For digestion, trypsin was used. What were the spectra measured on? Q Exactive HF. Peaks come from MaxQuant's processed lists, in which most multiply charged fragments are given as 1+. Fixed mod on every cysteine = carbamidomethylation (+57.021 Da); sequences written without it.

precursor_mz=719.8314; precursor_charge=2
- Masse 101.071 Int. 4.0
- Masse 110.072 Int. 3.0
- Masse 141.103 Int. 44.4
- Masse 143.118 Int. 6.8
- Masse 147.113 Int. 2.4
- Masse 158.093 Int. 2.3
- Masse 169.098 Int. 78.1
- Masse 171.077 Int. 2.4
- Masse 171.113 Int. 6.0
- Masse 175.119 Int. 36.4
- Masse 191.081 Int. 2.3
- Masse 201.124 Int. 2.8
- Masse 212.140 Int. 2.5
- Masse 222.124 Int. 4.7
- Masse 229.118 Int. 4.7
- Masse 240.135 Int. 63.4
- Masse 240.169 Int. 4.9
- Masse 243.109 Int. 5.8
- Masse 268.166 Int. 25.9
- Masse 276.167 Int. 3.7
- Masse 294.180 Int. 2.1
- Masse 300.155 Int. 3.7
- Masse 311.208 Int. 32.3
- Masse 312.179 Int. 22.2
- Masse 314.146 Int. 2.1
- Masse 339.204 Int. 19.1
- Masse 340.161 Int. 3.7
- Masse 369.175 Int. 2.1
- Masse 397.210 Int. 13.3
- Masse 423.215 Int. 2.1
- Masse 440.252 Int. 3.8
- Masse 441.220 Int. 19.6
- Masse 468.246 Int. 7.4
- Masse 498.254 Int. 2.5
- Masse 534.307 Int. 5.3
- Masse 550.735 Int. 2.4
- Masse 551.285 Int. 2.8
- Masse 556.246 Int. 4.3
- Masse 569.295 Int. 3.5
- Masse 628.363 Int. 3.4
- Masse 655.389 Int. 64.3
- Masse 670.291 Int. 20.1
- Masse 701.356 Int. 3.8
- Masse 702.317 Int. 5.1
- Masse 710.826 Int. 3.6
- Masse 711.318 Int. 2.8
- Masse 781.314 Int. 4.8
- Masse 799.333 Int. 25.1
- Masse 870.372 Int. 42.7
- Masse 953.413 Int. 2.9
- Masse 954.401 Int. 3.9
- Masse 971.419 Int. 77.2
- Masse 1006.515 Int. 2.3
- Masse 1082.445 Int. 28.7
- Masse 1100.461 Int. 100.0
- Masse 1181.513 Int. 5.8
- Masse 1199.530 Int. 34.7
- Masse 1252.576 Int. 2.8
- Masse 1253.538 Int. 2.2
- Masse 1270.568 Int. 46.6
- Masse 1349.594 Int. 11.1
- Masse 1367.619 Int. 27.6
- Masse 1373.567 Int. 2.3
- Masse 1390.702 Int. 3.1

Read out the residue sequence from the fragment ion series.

Precursor m/z = 719.8314, charge = 2+, neutral mass = 1437.648 Da.

y ions, from the C-terminus, starting at water plus a proton (19.018):
y1 175.119: +156.101 = R
y2 312.179: +137.060 = H
y3 441.220: +129.041 = E
y4 556.246: +115.026 = D
y5 670.291: +114.045 = N
y6 799.333: +129.042 = E
y7 870.372: +71.039 = A
y8 971.419: +101.047 = T
y9 1100.461: +129.042 = E
y10 1199.530: +99.069 = V
y11 1270.568: +71.038 = A
y12 1367.619: +97.051 = P
What is left from the last y ion to MH+: 71.04 = A

b ions: N-terminus first, starting mass one proton (1.007):
b2 169.098: +168.091 = a gap that fits A + P (order open)
b3 240.135: +71.037 = A
b4 339.204: +99.069 = V
b5 468.246: +129.042 = E
b6 569.295: +101.049 = T

matched_peptide = APAVETAENDEHR; calculated_mass = 1437.648 Da.

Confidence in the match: 99%
Interpreted peaks:
- imm(H), 110.07
- a2, 141.10
- int. AV-CO, 143.12
- y1-NH3, 158.09
- b2, 169.10
- int. AV, 171.11
- y1, 175.12
- int. VE-CO, 201.12
- a3, 212.14
- b3-H2O, 222.12
- int. VE, 229.12
- b3, 240.14
- int. PAV, 268.17
- int. AVE, 300.16
- a4, 311.21
- y2, 312.18
- b4, 339.20
- int. PAVE, 397.21
- y3-H2O, 423.22
- a5, 440.25
- y3, 441.22
- b5, 468.25
- int. PAVET, 498.25
- y9 2+, 550.74
- b6-H2O, 551.29
- y4, 556.25
- b6, 569.30
- y5, 670.29
- precursor-H2O 2+, 710.83
- precursor-NH3 2+, 711.32
- y6, 799.33
- y7, 870.37
- y8-H2O, 953.41
- y8-NH3, 954.40
- y8, 971.42
- y9-H2O, 1082.45
- y9, 1100.46
- y10-H2O, 1181.51
- y10, 1199.53
- y11-NH3, 1253.54
- y11, 1270.57
- y12, 1367.62